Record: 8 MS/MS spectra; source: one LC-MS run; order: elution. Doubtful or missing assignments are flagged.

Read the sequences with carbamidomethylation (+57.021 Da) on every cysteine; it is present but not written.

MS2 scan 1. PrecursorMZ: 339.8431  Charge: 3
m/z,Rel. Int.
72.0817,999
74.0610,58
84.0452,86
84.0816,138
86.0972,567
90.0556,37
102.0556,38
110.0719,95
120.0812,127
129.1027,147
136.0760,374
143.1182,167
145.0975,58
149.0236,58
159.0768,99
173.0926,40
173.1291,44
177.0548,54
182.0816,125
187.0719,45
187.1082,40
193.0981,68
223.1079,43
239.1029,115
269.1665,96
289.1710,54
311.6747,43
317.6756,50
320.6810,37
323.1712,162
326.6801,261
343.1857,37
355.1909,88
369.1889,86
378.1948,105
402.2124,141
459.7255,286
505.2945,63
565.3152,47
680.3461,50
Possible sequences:
* VDALRSHGY (0.99)
Formula: C44H68N14O14
Intensity explained: 55%
Bonds covered: 4 of 8
Stretches of unproven order: A3-H7
Identified fragments: 72.0817: immonium V | 86.0972: immonium L/I | 136.0760: immonium Y | 459.7255: y8++ | 402.2124: y7++ | 182.0816: y1+ | 239.1029: y2+ | 159.0768: internal DA-CO | 110.0719: immonium H | 187.0719: internal DA | 187.1082: a2+

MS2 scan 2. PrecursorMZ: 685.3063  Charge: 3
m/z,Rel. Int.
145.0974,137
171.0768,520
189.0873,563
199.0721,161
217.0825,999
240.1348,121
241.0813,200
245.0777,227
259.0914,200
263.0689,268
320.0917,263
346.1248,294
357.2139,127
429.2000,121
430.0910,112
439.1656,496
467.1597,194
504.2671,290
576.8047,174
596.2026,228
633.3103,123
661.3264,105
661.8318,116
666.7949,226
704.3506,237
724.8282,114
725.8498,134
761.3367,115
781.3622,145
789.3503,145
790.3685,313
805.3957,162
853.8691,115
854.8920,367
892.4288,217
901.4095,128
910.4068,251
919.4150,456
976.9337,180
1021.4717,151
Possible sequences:
* TDEEEETAKESTAEKDEL (0.99)
Formula: C82H132N20O41
Intensity explained: 62%
Bonds covered: 12 of 17
Stretches of unproven order: T7-K9, K15-L18
Identified fragments: 217.0825: b2+ | 189.0873: a2+ | 919.4150: y16++ | 854.8920: y15++ | 790.3685: y14++ | 346.1248: b3+ | 504.2671: y4+ | 910.4068: y16-H2O++ | 704.3506: y6+ | 245.0777: internal DE | 892.4288: y8+ | 241.0813: internal EE-H2O | 259.0914: internal EE | 976.9337: y17++ | 805.3957: y7+ | 199.0721: b2-H2O+ | 1021.4717: y9+ | 781.3622: y14-H2O++ | 725.8498: y13++ | 633.3103: y5+ | 661.8318: y12++ isotope | 661.3264: y12++

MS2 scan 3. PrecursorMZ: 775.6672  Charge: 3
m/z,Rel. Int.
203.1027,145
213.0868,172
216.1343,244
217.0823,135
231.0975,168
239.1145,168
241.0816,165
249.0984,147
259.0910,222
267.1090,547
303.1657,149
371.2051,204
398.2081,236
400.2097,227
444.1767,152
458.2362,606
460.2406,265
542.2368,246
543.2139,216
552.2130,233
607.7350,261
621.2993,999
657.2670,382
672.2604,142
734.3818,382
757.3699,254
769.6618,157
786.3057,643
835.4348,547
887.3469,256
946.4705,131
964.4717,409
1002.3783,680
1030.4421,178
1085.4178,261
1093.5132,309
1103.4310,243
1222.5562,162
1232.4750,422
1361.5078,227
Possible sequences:
* HEFQDETDTEEETLYSSKH (0.99)
Formula: C98H141N25O41
Intensity explained: 90%
Bonds covered: 14 of 18
Stretches of unproven order: H1-E2, F3-Q4, S17-H19
Identified fragments: 621.2993: y5+ | 1002.3783: b8+ | 786.3057: b6+ | 458.2362: y4+ | 267.1090: b2+ | 835.4348: y7+ | 1232.4750: b10+ | 964.4717: y8+ | 734.3818: y6+ | 657.2670: b5+ | 1093.5132: y9+ | 1085.4178: b9-H2O+ | 607.7350: b10-H2O++ | 887.3469: b7+ | 542.2368: b4+ | 216.1343: internal SK | 1103.4310: b9+ | 552.2130: b9++ | 1361.5078: b11+ | 259.0910: internal EE | 543.2139: b9-H2O++ | 371.2051: y3+ | 213.0868: internal ET-H2O | 239.1145: a2+ | 231.0975: internal ET | 241.0816: internal EE-H2O | 1222.5562: y10+ | 769.6618: p-H2O+++ | 444.1767: b7++ | 303.1657: internal SSK | 249.0984: b2-H2O+ | 203.1027: internal ET-CO | 672.2604: b11-H2O++ | 217.0823: internal TD | 946.4705: y8-H2O+

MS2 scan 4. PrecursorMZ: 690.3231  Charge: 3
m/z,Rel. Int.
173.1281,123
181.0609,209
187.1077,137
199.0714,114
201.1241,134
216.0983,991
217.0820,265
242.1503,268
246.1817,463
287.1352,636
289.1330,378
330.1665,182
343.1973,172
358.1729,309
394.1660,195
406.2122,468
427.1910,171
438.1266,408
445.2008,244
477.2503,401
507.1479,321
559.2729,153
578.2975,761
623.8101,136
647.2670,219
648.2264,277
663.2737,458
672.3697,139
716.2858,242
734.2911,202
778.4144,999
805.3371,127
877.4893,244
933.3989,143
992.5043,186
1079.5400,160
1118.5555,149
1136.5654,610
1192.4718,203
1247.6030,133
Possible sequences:
* SQAASSDSAQGSDVSLTACKV (0.99)
Formula: C81H137N25O36S
Intensity explained: 75%
Bonds covered: 16 of 20
Stretches of unproven order: S1-Q2, S6-D7, S15-L16, K20-V21
Identified fragments: 778.4144: y7+ | 216.0983: b2+ | 578.2975: y5+ | 287.1352: b3+ | 1136.5654: y11+ | 406.2122: y3+ | 246.1817: y2+ | 477.2503: y4+ | 289.1330: internal CK | 358.1729: b4+ | 445.2008: b5+ | 877.4893: y8+ | 716.2858: b8-H2O+ | 647.2670: b7+ | 1192.4718: b13+ | 734.2911: b8+ | 992.5043: y9+ | 427.1910: b5-H2O+ | 1079.5400: y10+ | 1118.5555: y11-H2O+ | 933.3989: b10+ | 187.1077: internal VS | 623.8101: y12-H2O++ | 201.1241: internal SL | 1247.6030: y12-NH3+ | 805.3371: b9+ | 173.1281: internal SL-CO | 199.0714: b2-NH3+

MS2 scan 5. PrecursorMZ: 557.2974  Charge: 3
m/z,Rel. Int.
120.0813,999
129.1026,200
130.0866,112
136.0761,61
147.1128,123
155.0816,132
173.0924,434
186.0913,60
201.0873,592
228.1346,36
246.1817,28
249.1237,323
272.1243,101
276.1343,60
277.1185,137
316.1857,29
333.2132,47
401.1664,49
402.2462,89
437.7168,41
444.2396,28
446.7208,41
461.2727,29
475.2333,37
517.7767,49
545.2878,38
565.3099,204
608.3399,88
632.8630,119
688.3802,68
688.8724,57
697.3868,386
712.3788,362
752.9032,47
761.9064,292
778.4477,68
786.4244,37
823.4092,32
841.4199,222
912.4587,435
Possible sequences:
* FEEMRKAGIFQSVK (0.99)
Formula: C75H120N20O21S
Intensity explained: 54%
Bonds covered: 10 of 13
Stretches of unproven order: M4-A7
Identified fragments: 120.0813: immonium F | 697.3868: y12++ | 249.1237: a2+ | 761.9064: y13++ | 129.1026: y1-H2O+ | 277.1185: b2+ | 147.1128: y1+ | 632.8630: y11++ | 130.0866: y1-NH3+ | 608.3399: y5+ | 778.4477: y7+ | 688.3802: y12-H2O++ | 276.1343: internal FQ | 688.8724: y12-NH3++ | 333.2132: y3+ | 752.9032: y13-H2O++ | 437.7168: b7-H2O++ | 446.7208: b7++ | 545.2878: internal EMRK | 475.2333: b8++ | 316.1857: y3-NH3+ | 461.2727: y4+ | 246.1817: y2+

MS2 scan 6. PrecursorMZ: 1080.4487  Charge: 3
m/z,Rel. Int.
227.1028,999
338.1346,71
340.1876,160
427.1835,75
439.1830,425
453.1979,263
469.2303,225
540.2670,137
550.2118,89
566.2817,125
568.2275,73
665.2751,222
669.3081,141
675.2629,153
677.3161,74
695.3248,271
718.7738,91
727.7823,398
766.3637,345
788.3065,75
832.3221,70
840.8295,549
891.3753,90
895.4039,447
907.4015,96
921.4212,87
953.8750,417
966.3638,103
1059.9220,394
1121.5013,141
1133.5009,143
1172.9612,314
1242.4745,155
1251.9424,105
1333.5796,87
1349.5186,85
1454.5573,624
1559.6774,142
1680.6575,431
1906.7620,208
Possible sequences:
* AEPEPELEPEPDPEPEPDFEERDESEDS (0.90)
Formula: C136H195N31O61
Intensity explained: 84%
Bonds covered: 9 of 27
Stretches of unproven order: A1-E4, P5-L7, P9-E10, P11-D12, P13-E14, P15-E16, P17-D18, F19-E20, E21-S28
Identified fragments: 227.1028: internal EP | 1454.5573: y12+ | 840.8295: y14++ | 895.4039: b8+ | 1680.6575: y14+ | 439.1830: internal PEPD | 953.8750: y16++ | 727.7823: y12++ | 1059.9220: y18++ | 766.3637: b7+ | 1172.9612: y20++ | 695.3248: internal PEPELE | 453.1979: internal EPEP | 469.2303: internal EPEL | 665.2751: internal PEPDPE | 1906.7620: y16+ | 340.1876: internal PEL | 1242.4745: y10+ | 1559.6774: b14+ | 1121.5013: b10+ | 566.2817: internal PEPEL | 966.3638: y8+ | 718.7738: y12-H2O++ | 1333.5796: b12+ | 427.1835: b4+ | 832.3221: y14-NH3++

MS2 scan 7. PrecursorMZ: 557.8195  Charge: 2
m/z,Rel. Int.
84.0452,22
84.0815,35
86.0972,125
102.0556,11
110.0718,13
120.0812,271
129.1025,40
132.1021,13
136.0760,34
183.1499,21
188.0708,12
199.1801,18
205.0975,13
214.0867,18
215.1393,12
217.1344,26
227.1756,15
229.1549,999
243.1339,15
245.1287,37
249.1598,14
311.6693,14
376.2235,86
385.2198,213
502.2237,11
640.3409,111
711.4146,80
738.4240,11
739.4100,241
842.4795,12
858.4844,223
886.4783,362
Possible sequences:
* TLKHSATPFL (0.20)
* (carb)-GQFVAALRPL (0.15)
* none of these (0.65)
The fragments do not clearly separate these candidates.
Identified fragments (first sequence): 120.0812: immonium F | 739.4100: b7+ | 86.0972: immonium L/I | 376.2235: y3+ | 711.4146: a7+ | 84.0815: immonium K-NH3 | 110.0718: immonium H | 132.1021: y1+ | 215.1393: b2+

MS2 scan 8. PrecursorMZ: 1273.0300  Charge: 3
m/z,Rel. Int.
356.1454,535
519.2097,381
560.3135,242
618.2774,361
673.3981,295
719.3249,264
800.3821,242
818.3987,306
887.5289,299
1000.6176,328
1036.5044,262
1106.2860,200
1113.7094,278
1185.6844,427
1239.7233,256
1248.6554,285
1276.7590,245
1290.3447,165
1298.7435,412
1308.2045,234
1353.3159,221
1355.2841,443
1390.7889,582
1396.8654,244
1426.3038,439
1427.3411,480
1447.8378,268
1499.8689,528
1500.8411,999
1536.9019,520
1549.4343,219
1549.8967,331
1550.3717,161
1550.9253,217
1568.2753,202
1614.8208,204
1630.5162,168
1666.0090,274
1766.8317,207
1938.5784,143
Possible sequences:
* LSPEEYVFAALNLYTDIINIFLYILTIIGRAKE picked at isotope +1 (0.90)
Formula: C182H283N39O50
Intensity explained: 54%
Bonds covered: 13 of 32
Stretches of unproven order: L1-Y6, N12-I20, F21-L22, T26-I27, G29-E33
Identified fragments: 1390.7889: y24++ | 356.1454: internal PEE | 1499.8689: y26++ | 1536.9019: y13+ | 1355.2841: y23++ | 1426.3038: y25++ | 1298.7435: y22++ | 519.2097: internal PEEY | 618.2774: internal PEEYV | 1000.6176: y9+ | 818.3987: b7+ | 887.5289: y8+ | 673.3981: y6+ | 1113.7094: y10+ | 719.3249: b6+ | 1036.5044: b9+ | 1276.7590: y11+ | 560.3135: y5+ | 800.3821: b7-H2O+

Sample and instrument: The biological source of the sample is Homo sapiens. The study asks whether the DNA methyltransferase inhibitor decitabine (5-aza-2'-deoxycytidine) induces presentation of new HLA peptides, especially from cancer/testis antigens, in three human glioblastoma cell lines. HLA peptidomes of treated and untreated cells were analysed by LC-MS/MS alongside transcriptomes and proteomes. The sample: material: glioblastoma cell line cells. Peptide fragmentation: HCD.